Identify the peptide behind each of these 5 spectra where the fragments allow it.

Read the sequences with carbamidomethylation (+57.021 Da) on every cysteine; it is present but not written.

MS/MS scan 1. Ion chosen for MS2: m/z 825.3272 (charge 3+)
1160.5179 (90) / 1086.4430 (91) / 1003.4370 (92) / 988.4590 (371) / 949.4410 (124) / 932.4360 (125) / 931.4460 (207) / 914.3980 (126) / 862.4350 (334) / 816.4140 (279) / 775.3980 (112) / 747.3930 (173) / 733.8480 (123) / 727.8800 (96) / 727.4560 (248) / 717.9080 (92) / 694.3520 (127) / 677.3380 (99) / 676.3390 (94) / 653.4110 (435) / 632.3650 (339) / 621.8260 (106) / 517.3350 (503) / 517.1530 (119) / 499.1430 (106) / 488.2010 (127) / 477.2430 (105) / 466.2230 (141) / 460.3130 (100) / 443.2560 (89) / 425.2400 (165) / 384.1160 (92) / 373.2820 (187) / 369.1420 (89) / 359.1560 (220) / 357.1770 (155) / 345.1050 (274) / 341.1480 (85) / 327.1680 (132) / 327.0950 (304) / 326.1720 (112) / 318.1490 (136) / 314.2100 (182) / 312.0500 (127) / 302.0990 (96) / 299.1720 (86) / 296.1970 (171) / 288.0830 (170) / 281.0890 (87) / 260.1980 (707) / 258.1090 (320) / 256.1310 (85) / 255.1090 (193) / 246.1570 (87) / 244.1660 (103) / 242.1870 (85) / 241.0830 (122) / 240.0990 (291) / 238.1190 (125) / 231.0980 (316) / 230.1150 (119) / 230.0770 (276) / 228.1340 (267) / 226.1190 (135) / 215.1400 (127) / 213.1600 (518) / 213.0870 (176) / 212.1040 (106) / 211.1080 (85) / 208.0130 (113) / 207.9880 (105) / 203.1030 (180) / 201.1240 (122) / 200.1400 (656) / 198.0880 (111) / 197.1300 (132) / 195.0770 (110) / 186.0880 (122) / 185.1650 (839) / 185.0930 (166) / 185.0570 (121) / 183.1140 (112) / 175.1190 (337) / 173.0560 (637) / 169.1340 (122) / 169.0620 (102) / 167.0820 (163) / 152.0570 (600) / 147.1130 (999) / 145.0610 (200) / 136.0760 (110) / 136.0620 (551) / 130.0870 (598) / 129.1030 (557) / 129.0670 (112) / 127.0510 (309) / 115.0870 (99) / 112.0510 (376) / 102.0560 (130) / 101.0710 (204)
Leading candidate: VLTEQEGDGDGDGDGDS(+79.97)DDGSIIK [0.99]
Elemental formula: C94H149N26O50P
Intensity explained: 43%
Source protein: GMP synthase (NCU06311, Q7SAC0)
Precursor neutral mass: 2472.960 Da
Assigned peaks: 147.1130 [y1], 260.1980 [y2], 373.2820 [y3], 460.3130 [y4], 517.3350 [y5], 632.3650 [y6], 747.3930 [y7], 914.3980 [y8], 1086.4430 [y10], 213.1600 [b2], 314.2100 [b3], 443.2560 [b4], 129.1030 [y1-H2O], 130.0870 [y1-NH3], 242.1870 [y2-H2O], 816.4140 [y8-H3PO4], 931.4460 [y9-H3PO4], 466.2230 [y9-H3PO4(2+)], 988.4590 [y10-H3PO4], 1160.5179 [y12-H3PO4], 296.1970 [b3-H2O], 425.2400 [b4-H2O], 185.1650 [a2], 230.0770 [int. GDG], 288.0830 [int. DGD], 302.0990 [int. EGD], 341.1480 [int. TEQ-H2O], 345.1050 [int. GDGD], 359.1560 [int. TEQ], 488.2010 [int. TEQE], 101.0710 [Imm-Q], 102.0560 [Imm-E]

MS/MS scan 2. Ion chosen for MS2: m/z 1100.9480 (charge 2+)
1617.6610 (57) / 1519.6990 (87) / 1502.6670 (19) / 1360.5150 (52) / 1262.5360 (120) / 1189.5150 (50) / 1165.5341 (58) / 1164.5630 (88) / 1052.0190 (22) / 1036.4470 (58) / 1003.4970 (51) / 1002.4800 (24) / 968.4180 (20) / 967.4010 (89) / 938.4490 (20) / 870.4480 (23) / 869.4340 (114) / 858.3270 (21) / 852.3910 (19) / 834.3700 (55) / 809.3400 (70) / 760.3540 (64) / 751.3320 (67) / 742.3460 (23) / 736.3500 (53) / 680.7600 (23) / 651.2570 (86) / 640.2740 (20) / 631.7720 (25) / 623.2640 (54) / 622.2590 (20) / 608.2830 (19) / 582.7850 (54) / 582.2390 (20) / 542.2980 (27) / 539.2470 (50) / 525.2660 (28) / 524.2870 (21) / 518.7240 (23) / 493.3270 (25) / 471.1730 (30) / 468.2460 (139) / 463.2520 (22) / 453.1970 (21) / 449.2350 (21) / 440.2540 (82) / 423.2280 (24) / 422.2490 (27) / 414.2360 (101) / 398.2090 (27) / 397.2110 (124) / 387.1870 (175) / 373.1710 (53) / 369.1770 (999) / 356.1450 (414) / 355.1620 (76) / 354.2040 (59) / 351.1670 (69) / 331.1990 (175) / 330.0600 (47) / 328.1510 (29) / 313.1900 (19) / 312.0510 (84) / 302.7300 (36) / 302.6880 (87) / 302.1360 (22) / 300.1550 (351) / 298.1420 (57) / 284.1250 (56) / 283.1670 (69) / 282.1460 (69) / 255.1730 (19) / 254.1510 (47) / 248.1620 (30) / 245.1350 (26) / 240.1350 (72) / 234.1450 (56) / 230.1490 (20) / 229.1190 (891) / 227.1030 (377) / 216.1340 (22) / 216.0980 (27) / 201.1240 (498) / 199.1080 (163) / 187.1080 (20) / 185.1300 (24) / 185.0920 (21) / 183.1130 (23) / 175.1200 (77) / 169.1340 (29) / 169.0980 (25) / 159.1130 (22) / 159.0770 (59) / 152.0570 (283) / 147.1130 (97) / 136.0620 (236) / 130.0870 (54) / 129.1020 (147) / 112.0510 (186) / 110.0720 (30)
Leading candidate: DLASVPEEPES(+79.97)PTEQT(+79.97)PSK [0.99]
Elemental formula: C86H139N21O42P2
Intensity explained: 64%
Source protein: Origin recognition complex subunit 2 (NCU01370, Q1K711)
Precursor neutral mass: 2199.881 Da
Assigned peaks: 147.1130 [y1], 234.1450 [y2], 331.1990 [y3], 640.2740 [y5], 967.4010 [y8], 1360.5150 [y11], 680.7600 [y11(2+)], 858.3270 [y14(2+)], 229.1190 [b2], 300.1550 [b3], 387.1870 [b4], 938.4490 [b9], 129.1020 [y1-H2O], 130.0870 [y1-NH3], 216.1340 [y2-H2O], 313.1900 [y3-H2O], 414.2360 [y4-H3PO4], 542.2980 [y5-H3PO4], 622.2590 [y5-H2O], 869.4340 [y8-H3PO4], 1036.4470 [y9-H3PO4], 518.7240 [y9-H3PO4(2+)], 1262.5360 [y11-H3PO4], 631.7720 [y11-H3PO4(2+)], 1617.6610 [y14-H3PO4], 809.3400 [y14-H3PO4(2+)], 282.1460 [b3-H2O], 369.1770 [b4-H2O], 468.2460 [b5-H2O], 201.1240 [a2], 159.0770 [int. AS], 159.1130 [int. SV-CO], 169.0980 [int. SV-H2O], 185.0920 [int. PS], 185.1300 [int. LA], 187.1080 [int. SV], 199.1080 [int. PT], 227.1030 [int. PE], 328.1510 [int. PTE], 356.1450 [int. PEE], 453.1970 [int. PEEP], 582.2390 [int. PEEPE]

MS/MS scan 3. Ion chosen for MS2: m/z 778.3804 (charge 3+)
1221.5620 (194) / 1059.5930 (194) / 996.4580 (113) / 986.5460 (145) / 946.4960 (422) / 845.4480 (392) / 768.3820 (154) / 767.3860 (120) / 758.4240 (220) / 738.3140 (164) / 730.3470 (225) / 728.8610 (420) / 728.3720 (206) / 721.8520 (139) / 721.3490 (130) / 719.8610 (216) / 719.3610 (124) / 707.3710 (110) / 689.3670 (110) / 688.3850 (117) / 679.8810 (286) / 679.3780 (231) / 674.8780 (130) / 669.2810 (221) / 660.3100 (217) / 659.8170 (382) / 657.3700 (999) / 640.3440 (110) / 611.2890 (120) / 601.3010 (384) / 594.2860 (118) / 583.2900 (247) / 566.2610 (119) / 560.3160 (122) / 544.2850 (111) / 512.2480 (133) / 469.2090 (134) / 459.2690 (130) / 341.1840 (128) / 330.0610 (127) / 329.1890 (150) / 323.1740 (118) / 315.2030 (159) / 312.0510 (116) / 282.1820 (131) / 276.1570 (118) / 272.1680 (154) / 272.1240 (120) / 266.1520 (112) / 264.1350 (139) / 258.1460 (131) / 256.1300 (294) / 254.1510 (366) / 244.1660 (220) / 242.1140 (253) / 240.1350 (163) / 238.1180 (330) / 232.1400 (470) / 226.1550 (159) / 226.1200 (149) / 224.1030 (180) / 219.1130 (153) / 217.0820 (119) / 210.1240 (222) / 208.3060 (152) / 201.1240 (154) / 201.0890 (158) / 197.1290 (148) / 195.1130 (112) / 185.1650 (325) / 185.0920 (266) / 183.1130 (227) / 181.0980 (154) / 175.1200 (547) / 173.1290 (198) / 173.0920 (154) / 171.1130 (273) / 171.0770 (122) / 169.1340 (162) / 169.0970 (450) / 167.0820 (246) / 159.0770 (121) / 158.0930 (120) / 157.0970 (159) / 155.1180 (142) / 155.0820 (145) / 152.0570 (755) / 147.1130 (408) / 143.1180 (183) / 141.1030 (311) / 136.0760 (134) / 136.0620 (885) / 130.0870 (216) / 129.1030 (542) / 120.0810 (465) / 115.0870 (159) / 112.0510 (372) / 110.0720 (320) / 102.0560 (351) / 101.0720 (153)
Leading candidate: SLASNGAPSPGS(+79.97)PALTSTPTGGLGR [0.50]; else SLASNGAPS(+79.97)PGSPALTSTPTGGLGR [0.35]
Positional isomers that this scan does not fully resolve.
Source protein: Rho GTPase activator (NCU00196, U9W393)
Precursor neutral mass: 2332.119 Da
Assigned peaks under the best match: 175.1200 [y1], 232.1400 [y2], 459.2690 [y5], 560.3160 [y6], 657.3700 [y7], 329.1890 [y7(2+)], 758.4240 [y8], 845.4480 [y9], 946.4960 [y10], 1059.5930 [y11], 201.1240 [b2], 601.3010 [b7], 158.0930 [y1-NH3], 640.3440 [y7-NH3], 183.1130 [b2-H2O], 254.1510 [b3-H2O], 341.1840 [b4-H2O], 512.2480 [b6-H2O], 583.2900 [b7-H2O], 173.1290 [a2], 244.1660 [a3], 224.1030 [int. SPG-H2O], 226.1200 [int. GAP], 238.1180 [int. APS-H2O], 242.1140 [int. SPG], 256.1300 [int. APS], 282.1820 [int. PAL]

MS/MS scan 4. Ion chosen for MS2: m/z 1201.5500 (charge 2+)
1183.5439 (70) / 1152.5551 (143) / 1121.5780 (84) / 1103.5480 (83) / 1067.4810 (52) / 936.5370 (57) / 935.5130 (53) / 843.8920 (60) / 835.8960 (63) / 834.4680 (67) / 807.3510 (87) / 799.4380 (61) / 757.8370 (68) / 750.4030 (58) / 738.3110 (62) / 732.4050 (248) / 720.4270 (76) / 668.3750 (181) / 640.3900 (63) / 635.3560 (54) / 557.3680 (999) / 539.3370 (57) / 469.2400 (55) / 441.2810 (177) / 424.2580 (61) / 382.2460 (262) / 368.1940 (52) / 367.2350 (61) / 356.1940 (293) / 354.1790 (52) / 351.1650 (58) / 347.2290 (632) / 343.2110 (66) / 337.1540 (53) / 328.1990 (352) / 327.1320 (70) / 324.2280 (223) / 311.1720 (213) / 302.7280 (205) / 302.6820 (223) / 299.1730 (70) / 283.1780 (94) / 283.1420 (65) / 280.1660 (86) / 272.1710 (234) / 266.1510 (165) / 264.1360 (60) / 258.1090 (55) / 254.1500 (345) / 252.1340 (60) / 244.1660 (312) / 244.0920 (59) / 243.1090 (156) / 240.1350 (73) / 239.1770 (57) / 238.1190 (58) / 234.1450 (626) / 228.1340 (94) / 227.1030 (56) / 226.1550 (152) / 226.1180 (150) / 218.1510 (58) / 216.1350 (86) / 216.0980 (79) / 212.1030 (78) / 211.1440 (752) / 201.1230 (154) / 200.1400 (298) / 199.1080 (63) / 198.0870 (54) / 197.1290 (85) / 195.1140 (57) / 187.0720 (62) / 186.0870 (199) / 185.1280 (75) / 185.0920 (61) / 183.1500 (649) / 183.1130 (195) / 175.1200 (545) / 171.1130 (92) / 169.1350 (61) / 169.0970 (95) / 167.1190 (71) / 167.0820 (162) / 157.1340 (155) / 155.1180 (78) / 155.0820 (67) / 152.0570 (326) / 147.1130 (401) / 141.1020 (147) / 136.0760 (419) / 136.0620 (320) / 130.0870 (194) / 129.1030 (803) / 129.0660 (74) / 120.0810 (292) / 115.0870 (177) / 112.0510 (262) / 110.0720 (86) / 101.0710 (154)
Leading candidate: KATVGQNNGS(+79.97)EDGETGGYPIISK [0.45]; else KAT(+79.97)VGQNNGSEDGETGGYPIISK [0.45]
Positional isomers that this scan does not fully resolve.
Source protein: choline-phosphate cytidylyltransferase (NCU03880, Q7RXH0)
Precursor neutral mass: 2401.085 Da
Assigned peaks under the best match: 147.1130 [y1], 234.1450 [y2], 347.2290 [y3], 557.3680 [y5], 720.4270 [y6], 834.4680 [y8], 935.5130 [y9], 1121.5780 [y11], 200.1400 [b2], 129.1030 [y1-H2O], 130.0870 [y1-NH3], 216.1350 [y2-H2O], 757.8370 [y14-H2O(2+)], 183.1130 [b2-NH3], 283.1780 [b3-H2O], 382.2460 [b4-H2O], 1183.5439 [b12-H3PO4], 1152.5551 [parent-H3PO4(2+)], 198.0870 [int. TGG-H2O], 216.0980 [int. TGG], 324.2280 [int. PII], 101.0710 [Imm-Q], 136.0760 [Imm-Y]

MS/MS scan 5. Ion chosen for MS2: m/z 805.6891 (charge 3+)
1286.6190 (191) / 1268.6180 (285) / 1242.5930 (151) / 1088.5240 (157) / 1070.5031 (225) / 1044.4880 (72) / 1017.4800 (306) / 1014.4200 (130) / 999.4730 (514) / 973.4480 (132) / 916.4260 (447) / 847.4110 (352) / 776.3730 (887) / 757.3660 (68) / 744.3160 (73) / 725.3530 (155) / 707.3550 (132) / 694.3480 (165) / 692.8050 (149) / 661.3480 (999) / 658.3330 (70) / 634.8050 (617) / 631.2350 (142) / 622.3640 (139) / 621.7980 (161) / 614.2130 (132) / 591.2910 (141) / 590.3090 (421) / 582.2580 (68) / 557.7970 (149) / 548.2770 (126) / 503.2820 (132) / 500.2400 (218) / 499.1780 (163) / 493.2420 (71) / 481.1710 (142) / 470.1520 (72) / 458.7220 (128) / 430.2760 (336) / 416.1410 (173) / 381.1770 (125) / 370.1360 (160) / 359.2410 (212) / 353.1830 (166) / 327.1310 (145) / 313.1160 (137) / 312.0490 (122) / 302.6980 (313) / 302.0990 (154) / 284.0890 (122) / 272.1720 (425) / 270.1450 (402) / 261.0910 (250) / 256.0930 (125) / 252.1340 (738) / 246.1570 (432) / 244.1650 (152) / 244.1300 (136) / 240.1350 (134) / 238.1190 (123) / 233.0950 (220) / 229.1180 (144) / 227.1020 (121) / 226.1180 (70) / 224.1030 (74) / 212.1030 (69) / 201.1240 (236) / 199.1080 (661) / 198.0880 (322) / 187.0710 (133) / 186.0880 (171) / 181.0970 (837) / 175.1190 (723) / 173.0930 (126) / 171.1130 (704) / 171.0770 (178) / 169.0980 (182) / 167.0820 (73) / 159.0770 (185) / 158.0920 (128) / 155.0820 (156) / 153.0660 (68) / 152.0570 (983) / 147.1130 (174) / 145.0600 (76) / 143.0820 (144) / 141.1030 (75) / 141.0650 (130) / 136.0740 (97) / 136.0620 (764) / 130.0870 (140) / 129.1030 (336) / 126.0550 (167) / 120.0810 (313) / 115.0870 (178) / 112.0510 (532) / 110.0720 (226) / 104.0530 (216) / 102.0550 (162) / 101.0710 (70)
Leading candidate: GSANGEDISTVPTATS(+79.97)ADACALAR [0.98]
Elemental formula: C93H156N29O42PS
Intensity explained: 37%
Source protein: Sulfate permease 2 (cys-14, P23622)
Precursor neutral mass: 2414.045 Da
Assigned peaks: 175.1190 [y1], 246.1570 [y2], 359.2410 [y3], 430.2760 [y4], 590.3090 [y5], 661.3480 [y6], 776.3730 [y7], 847.4110 [y8], 1014.4200 [y9], 692.8050 [y13(2+)], 145.0600 [b2], 631.2350 [b7], 744.3160 [b8], 158.0920 [y1-NH3], 916.4260 [y9-H3PO4], 458.7220 [y9-H3PO4(2+)], 1017.4800 [y10-H3PO4], 1088.5240 [y11-H3PO4], 1286.6190 [y13-H3PO4], 198.0880 [b3-H2O], 313.1160 [b4-NH3], 370.1360 [b5-NH3], 499.1780 [b6-NH3], 614.2130 [b7-NH3], 252.1340 [int. PTA-H2O], 270.1450 [int. PTA], 284.0890 [int. GED-H2O], 302.0990 [int. GED], 416.1410 [int. NGED], 102.0550 [Imm-E]

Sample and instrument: Taxonomy: Neurospora crassa. Peptides were produced with trypsin as the protease. The instrument was Q Exactive.